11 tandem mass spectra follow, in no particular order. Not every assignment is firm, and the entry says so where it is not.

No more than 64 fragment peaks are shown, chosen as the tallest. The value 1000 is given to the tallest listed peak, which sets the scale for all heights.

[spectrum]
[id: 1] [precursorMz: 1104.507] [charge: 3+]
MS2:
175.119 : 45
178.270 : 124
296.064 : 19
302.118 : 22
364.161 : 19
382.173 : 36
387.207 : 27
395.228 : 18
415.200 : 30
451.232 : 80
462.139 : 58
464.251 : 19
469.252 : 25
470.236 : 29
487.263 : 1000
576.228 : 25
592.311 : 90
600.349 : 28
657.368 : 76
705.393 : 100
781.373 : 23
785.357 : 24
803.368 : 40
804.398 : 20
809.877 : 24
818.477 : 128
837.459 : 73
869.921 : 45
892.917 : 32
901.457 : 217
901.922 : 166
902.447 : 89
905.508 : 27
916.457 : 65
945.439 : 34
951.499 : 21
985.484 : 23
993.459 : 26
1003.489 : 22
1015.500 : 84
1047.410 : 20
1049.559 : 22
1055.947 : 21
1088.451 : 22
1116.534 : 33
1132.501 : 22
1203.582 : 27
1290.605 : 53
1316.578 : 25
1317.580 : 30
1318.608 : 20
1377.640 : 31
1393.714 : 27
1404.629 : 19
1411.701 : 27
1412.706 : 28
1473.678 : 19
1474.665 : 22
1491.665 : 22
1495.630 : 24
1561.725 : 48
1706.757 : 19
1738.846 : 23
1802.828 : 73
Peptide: GAS[+79.9663]PSPIIISGSSSTSPSGPSSSSTNPM[+15.9949]GIPTNR
Assignment confidence: highly likely
Also possible: GASPS[+79.9663]PIIISGSSSTSPSGPSSSSTNPM[+15.9949]GIPTNR, less likely
Localization is not certain.
Explained peaks (best match):
| m/z | ion |
|---|---|
| 175.119 | y1 |
| 487.263 | y4 |
| 600.349 | y5 |
| 657.368 | y6 |
| 804.398 | y7 |
| 901.457 | y8 |
| 451.232 | y8^2 |
| 1015.500 | y9 |
| 1116.534 | y10 |
| 1203.582 | y11 |
| 1290.605 | y12 |
| 1377.640 | y13 |
| 1561.725 | y15 |
| 781.373 | y15^2 |
| 809.877 | y16^2 |
| 1802.828 | y18 |
| 901.922 | y18^2 |
| 945.439 | y19^2 |
| 296.064 | b3 |
| 803.368 | b8 |
| 916.457 | b9 |
| 1003.489 | b10 |
| 469.252 | y4-H2O |
| 470.236 | y4-NH3 |
| 837.459 | y8-CH4SO |
| 951.499 | y9-CH4SO |
| 1738.846 | y18-CH4SO |
| 869.921 | y18-CH4SO^2 |
| 892.917 | y18-H2O^2 |
| 382.173 | b5-H3PO4 |
| 462.139 | b5-H2O |
| 592.311 | b7-H3PO4 |
| 705.393 | b8-H3PO4 |
| 785.357 | b8-H2O |
| 818.477 | b9-H3PO4 |
| 905.508 | b10-H3PO4 |
| 985.484 | b10-H2O |
| 1049.559 | b12-H3PO4 |
| 1404.629 | b15-H2O |
| 1411.701 | b16-H3PO4 |
| 1491.665 | b16-H2O |
| 302.118 | internal PM[+15.9949]G |
| 395.228 | internal PSPI |
| 415.200 | internal PM[+15.9949]GI |
| 902.447 | y8+i |
| 1412.706 | b16-H3PO4+i |

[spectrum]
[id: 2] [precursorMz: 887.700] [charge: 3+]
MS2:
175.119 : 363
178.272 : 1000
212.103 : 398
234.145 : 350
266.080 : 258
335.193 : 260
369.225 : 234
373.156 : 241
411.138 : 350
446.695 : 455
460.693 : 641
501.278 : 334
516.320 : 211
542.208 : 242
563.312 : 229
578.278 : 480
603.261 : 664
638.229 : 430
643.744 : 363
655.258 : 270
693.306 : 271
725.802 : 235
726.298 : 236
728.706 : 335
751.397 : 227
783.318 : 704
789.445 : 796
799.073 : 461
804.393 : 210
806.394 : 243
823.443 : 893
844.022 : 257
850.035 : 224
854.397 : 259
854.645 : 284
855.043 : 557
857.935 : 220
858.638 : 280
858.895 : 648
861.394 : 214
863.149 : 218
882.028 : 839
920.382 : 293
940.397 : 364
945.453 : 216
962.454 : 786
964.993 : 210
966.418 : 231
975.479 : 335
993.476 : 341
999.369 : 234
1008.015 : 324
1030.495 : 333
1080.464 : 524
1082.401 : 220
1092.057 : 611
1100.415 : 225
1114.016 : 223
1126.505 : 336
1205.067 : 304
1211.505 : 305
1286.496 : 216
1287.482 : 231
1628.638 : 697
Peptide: SRS[+79.9663]PFQHIGDMNMNC[+57.0215]IDNETSK
Assignment confidence: about even
Also possible: S[+79.9663]RSPFQHIGDMNMNC[+57.0215]IDNETSK, about even
Localization is not certain.
Explained peaks (best match):
| m/z | ion |
|---|---|
| 234.145 | y2 |
| 335.193 | y3 |
| 578.278 | y5 |
| 693.306 | y6 |
| 806.394 | y7 |
| 966.418 | y8 |
| 1080.464 | y9 |
| 1211.505 | y10 |
| 1628.638 | y14 |
| 411.138 | b3 |
| 655.258 | b5 |
| 783.318 | b6 |
| 920.382 | b7 |
| 460.693 | b7^2 |
| 603.261 | b10^2 |
| 725.802 | b12^2 |
| 638.229 | b5-NH3 |
| 855.043 | precursor-H3PO4^3 |
| 882.028 | precursor-NH3^3 |
| 726.298 | b12^2+i |

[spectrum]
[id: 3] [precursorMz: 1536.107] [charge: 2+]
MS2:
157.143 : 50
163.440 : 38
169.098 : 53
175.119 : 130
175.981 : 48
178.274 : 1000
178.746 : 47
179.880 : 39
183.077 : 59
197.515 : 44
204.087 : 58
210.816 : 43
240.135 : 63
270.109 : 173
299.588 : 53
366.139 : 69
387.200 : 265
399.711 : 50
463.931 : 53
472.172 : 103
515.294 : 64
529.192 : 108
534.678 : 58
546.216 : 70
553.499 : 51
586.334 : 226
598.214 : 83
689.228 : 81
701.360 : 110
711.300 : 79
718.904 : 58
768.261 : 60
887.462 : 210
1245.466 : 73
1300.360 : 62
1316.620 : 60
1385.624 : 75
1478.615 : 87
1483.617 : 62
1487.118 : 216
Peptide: no reliable match

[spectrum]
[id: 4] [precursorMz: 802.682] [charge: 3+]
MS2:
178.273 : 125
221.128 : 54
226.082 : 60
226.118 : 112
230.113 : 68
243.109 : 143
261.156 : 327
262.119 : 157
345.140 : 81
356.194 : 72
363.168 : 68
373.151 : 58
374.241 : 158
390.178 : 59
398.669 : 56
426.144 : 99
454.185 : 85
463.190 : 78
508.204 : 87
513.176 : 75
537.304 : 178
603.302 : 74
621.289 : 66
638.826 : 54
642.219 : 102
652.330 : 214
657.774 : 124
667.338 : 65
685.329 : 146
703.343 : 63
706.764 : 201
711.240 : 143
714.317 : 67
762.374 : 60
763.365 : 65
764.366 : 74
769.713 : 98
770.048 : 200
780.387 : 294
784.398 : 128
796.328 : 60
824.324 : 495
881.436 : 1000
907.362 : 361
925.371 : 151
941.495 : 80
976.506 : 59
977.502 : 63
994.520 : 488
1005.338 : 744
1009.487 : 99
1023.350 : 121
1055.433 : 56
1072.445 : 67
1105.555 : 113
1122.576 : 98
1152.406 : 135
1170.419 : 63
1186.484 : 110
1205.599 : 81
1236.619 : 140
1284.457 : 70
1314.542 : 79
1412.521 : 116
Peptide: [+42.0106]-MDHSES[+79.9663]LTFNQLTQDYINK
Assignment confidence: almost certain
Explained peaks:
| m/z | ion |
|---|---|
| 261.156 | y2 |
| 374.241 | y3 |
| 537.304 | y4 |
| 652.330 | y5 |
| 780.387 | y6 |
| 881.436 | y7 |
| 994.520 | y8 |
| 1122.576 | y9 |
| 1236.619 | y10 |
| 426.144 | b3 |
| 513.176 | b4 |
| 642.219 | b5 |
| 1023.350 | b8 |
| 1170.419 | b9 |
| 1284.457 | b10 |
| 1412.521 | b11 |
| 706.764 | b11^2 |
| 762.374 | y6-H2O |
| 763.365 | y6-NH3 |
| 976.506 | y8-H2O |
| 977.502 | y8-NH3 |
| 1105.555 | y9-NH3 |
| 711.240 | b6-H3PO4 |
| 824.324 | b7-H3PO4 |
| 925.371 | b8-H3PO4 |
| 1005.338 | b8-H2O |
| 463.190 | b8-H3PO4^2 |
| 1072.445 | b9-H3PO4 |
| 1152.406 | b9-H2O |
| 1186.484 | b10-H3PO4 |
| 1314.542 | b11-H3PO4 |
| 657.774 | b11-H3PO4^2 |
| 714.317 | b12-H3PO4^2 |
| 230.113 | internal TQ |
| 243.109 | internal NQ |
| 262.119 | internal FN |
| 345.140 | internal TQD |
| 356.194 | internal NQL |
| 363.168 | internal TFN |
| 390.178 | internal FNQ |
| 508.204 | internal TQDY |

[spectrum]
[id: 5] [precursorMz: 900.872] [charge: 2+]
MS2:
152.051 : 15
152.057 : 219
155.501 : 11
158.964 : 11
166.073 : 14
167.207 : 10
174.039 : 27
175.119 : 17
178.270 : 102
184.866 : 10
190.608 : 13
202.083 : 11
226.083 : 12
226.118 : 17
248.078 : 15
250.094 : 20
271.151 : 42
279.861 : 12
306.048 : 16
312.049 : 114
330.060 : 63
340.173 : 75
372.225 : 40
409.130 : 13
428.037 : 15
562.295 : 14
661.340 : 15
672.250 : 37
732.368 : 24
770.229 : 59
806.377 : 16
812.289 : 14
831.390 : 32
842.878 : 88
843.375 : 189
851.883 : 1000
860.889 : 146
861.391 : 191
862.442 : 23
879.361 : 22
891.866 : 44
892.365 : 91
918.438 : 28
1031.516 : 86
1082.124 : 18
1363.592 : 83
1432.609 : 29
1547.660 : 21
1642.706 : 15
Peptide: no reliable match

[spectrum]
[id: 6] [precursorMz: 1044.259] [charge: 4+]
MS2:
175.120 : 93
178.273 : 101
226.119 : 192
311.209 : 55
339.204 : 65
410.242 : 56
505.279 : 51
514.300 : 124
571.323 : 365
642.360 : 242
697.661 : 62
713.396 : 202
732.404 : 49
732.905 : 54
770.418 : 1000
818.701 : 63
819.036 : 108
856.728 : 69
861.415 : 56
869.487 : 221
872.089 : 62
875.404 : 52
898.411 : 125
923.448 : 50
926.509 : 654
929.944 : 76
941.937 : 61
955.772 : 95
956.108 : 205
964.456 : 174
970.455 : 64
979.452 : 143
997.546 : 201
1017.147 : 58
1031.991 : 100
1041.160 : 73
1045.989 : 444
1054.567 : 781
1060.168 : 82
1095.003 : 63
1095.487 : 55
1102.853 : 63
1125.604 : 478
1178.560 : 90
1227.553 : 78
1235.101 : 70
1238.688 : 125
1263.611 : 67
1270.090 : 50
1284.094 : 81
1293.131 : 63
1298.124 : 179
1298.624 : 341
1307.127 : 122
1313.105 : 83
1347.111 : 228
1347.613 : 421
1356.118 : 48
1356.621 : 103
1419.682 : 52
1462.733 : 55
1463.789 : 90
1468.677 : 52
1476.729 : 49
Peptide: LYAQRPAGFGC[+57.0215]QESRHS[+79.9663]YPPALGSPGALAGAGVGAAGPLER
Assignment confidence: more likely than not
Also possible: LYAQRPAGFGC[+57.0215]QES[+79.9663]RHSYPPALGSPGALAGAGVGAAGPLER, less likely
Localization is not certain.
Explained peaks (best match):
| m/z | ion |
|---|---|
| 175.120 | y1 |
| 514.300 | y4 |
| 571.323 | y5 |
| 642.360 | y6 |
| 713.396 | y7 |
| 770.418 | y8 |
| 869.487 | y9 |
| 926.509 | y10 |
| 997.546 | y11 |
| 1054.567 | y12 |
| 1125.604 | y13 |
| 1238.688 | y14 |
| 1463.789 | y17 |
| 732.404 | y17^2 |
| 861.415 | b15^2 |
| 929.944 | b16^2 |
| 1227.553 | b21^2 |
| 818.701 | b21^3 |
| 1284.094 | b22^2 |
| 875.404 | b23^3 |
| 1356.118 | b24^2 |
| 955.772 | b26^3 |
| 1468.677 | b27^2 |
| 979.452 | b27^3 |
| 1017.147 | b28^3 |
| 964.456 | b17-H3PO4^2 |
| 1045.989 | b18-H3PO4^2 |
| 1178.560 | b21-H3PO4^2 |
| 1235.101 | b22-H3PO4^2 |
| 1263.611 | b23-H3PO4^2 |
| 1307.127 | b24-H3PO4^2 |
| 1347.111 | b24-H2O^2 |
| 1347.613 | b24-NH3^2 |
| 1419.682 | b27-H3PO4^2 |
| 226.119 | internal PAG |
| 339.204 | internal PALG |
| 410.242 | internal PGALA |
| 732.905 | y17^2+i |
| 819.036 | b21^3+i |
| 956.108 | b26^3+i |
| 1356.621 | b24^2+i |

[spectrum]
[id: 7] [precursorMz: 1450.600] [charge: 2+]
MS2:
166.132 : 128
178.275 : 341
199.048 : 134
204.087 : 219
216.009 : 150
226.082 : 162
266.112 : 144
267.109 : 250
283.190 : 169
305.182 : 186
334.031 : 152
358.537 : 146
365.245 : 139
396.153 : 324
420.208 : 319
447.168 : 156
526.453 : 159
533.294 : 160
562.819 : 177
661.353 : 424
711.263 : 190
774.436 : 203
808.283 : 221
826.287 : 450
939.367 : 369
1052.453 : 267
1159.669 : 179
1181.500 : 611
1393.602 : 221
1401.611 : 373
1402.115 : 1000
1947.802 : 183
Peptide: [+42.0106]-SHEGEEDLLEYS[+79.9663]DNEQEIQIDASK
Assignment confidence: highly likely
Explained peaks:
| m/z | ion |
|---|---|
| 305.182 | y3 |
| 420.208 | y4 |
| 533.294 | y5 |
| 661.353 | y6 |
| 774.436 | y7 |
| 267.109 | b2 |
| 396.153 | b3 |
| 711.263 | b6 |
| 826.287 | b7 |
| 939.367 | b8 |
| 1052.453 | b9 |
| 1181.500 | b10 |
| 808.283 | b7-H2O |
| 1401.611 | precursor-H3PO4^2 |
| 1402.115 | precursor-H3PO4^2+i |

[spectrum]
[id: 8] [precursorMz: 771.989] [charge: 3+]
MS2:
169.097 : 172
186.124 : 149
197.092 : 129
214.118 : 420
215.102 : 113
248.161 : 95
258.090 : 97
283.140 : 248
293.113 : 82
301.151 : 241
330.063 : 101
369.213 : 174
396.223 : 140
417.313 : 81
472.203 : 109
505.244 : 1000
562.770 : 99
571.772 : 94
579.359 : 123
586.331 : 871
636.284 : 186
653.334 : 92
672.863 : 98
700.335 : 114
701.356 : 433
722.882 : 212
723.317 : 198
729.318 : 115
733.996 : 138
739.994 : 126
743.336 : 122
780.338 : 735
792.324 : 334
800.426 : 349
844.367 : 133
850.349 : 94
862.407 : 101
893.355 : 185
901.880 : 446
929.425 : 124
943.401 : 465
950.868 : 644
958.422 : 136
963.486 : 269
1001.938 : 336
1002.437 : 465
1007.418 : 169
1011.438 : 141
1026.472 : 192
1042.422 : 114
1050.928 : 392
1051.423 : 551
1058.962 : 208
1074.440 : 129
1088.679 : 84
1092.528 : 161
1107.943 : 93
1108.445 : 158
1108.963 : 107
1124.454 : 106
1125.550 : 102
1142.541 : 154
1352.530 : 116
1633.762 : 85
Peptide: VNSIDSDSRS[+79.9663]VMYGSMPC[+57.0215]TK
Assignment confidence: about even
Also possible: VNSIDSDS[+79.9663]RSVMYGSMPC[+57.0215]TK, about even
Localization is not certain.
Explained peaks (best match):
| m/z | ion |
|---|---|
| 248.161 | y2 |
| 505.244 | y4 |
| 636.284 | y5 |
| 723.317 | y6 |
| 780.338 | y7 |
| 943.401 | y8 |
| 472.203 | y8^2 |
| 1074.440 | y9 |
| 792.324 | y13^2 |
| 893.355 | y15^2 |
| 950.868 | y16^2 |
| 1007.418 | y17^2 |
| 1050.928 | y18^2 |
| 1107.943 | y19^2 |
| 214.118 | b2 |
| 301.151 | b3 |
| 743.336 | y13-H3PO4^2 |
| 844.367 | y15-H3PO4^2 |
| 901.880 | y16-H3PO4^2 |
| 958.422 | y17-H3PO4^2 |
| 1001.938 | y18-H3PO4^2 |
| 1058.962 | y19-H3PO4^2 |
| 197.092 | b2-NH3 |
| 283.140 | b3-H2O |
| 396.223 | b4-H2O |
| 1142.541 | b11-H3PO4 |
| 571.772 | b11-H3PO4^2 |
| 186.124 | a2 |
| 258.090 | internal PC[+57.0215] |
| 1002.437 | y18-H3PO4^2+i |
| 1051.423 | y18^2+i |
| 1108.445 | y19^2+i |
| 1108.963 | y19^2+2i |

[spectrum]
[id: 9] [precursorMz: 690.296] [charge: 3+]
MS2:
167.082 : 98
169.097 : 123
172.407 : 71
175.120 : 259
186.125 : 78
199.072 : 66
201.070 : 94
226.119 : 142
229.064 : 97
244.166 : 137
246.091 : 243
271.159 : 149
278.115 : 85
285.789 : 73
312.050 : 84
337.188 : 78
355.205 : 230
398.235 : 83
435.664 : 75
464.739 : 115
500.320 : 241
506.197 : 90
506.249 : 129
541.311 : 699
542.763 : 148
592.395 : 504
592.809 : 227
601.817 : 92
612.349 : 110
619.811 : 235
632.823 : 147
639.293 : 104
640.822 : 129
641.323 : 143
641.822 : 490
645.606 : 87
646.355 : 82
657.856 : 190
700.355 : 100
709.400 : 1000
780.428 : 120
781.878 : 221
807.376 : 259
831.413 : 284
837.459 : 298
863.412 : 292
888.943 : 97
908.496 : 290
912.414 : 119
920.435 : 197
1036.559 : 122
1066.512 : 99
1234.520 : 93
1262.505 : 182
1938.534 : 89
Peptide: MNYM[+15.9949]QNHQAGAPAPS[+79.9663]LSR
Assignment confidence: about even
Also possible: MNYM[+15.9949]QNHQAGAPAPSLS[+79.9663]R, less likely
Localization is not certain.
Explained peaks (best match):
| m/z | ion |
|---|---|
| 175.120 | y1 |
| 639.293 | y5 |
| 807.376 | y7 |
| 912.414 | y16^2 |
| 246.091 | b2 |
| 1262.505 | b11 |
| 541.311 | y5-H3PO4 |
| 271.159 | y5-H3PO4^2 |
| 612.349 | y6-H3PO4 |
| 709.400 | y7-H3PO4 |
| 355.205 | y7-H3PO4^2 |
| 780.428 | y8-H3PO4 |
| 837.459 | y9-H3PO4 |
| 908.496 | y10-H3PO4 |
| 1036.559 | y11-H3PO4 |
| 781.878 | y15-H3PO4^2 |
| 863.412 | y16-H3PO4^2 |
| 920.435 | y17-H3PO4^2 |
| 229.064 | b2-NH3 |
| 1234.520 | a11 |
| 169.097 | internal AP |
| 226.119 | internal GAP |
| 278.115 | internal NY |
| 337.188 | internal APAP |

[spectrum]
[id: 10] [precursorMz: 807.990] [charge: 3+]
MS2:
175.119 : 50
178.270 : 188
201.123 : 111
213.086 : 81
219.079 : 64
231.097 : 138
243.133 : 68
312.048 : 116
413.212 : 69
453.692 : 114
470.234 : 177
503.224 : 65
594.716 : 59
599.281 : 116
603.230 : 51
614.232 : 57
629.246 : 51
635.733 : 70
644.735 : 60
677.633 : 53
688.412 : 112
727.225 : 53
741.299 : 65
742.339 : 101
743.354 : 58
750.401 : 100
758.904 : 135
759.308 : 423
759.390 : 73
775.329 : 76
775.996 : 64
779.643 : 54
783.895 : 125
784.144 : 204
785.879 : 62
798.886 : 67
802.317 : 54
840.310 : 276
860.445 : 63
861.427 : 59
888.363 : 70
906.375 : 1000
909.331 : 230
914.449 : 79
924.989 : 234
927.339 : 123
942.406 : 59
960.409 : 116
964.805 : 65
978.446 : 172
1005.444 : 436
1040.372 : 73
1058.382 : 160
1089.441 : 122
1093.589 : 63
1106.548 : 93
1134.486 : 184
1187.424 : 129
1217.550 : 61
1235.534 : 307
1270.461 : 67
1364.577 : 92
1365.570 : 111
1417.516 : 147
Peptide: KDSNS[+79.9663]DISMETEVFC[+57.0215]EGHEK
Assignment confidence: about even
Also possible: KDS[+79.9663]NSDISMETEVFC[+57.0215]EGHEK, about even
Localization is not certain.
Explained peaks (best match):
| m/z | ion |
|---|---|
| 413.212 | y3 |
| 470.234 | y4 |
| 599.281 | y5 |
| 759.308 | y6 |
| 906.375 | y7 |
| 453.692 | y7^2 |
| 1005.444 | y8 |
| 503.224 | y8^2 |
| 1134.486 | y9 |
| 1235.534 | y10 |
| 1364.577 | y11 |
| 727.225 | b6 |
| 840.310 | b7 |
| 927.339 | b8 |
| 1058.382 | b9 |
| 1187.424 | b10 |
| 644.735 | b11^2 |
| 1417.516 | b12 |
| 741.299 | y6-H2O |
| 888.363 | y7-H2O |
| 629.246 | b6-H3PO4 |
| 742.339 | b7-H3PO4 |
| 909.331 | b8-H2O |
| 960.409 | b9-H3PO4 |
| 1040.372 | b9-H2O |
| 1089.441 | b10-H3PO4 |
| 1270.461 | b11-H2O |
| 635.733 | b11-H2O^2 |
| 775.329 | precursor-H3PO4^3 |
| 802.317 | precursor-NH3^3 |
| 201.123 | internal IS |
| 213.086 | internal ET-H2O |
| 219.079 | internal SM |
| 231.097 | internal ET |
| 743.354 | b7-H3PO4+i |
| 1365.570 | y11+i |

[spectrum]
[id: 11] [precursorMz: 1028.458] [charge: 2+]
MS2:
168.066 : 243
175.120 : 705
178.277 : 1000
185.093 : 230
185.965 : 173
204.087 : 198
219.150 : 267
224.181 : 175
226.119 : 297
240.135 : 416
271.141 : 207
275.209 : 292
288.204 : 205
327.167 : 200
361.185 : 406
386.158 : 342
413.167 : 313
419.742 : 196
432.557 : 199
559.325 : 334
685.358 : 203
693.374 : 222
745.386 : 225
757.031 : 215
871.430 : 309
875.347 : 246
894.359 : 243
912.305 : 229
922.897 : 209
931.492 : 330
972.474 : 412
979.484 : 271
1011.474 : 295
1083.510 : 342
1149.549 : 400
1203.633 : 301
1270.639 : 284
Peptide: none found

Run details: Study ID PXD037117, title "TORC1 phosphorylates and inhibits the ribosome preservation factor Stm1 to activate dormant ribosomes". The study's record names Saccharomyces cerevisiae and Homo sapiens. Measured on Orbitrap Fusion Lumos.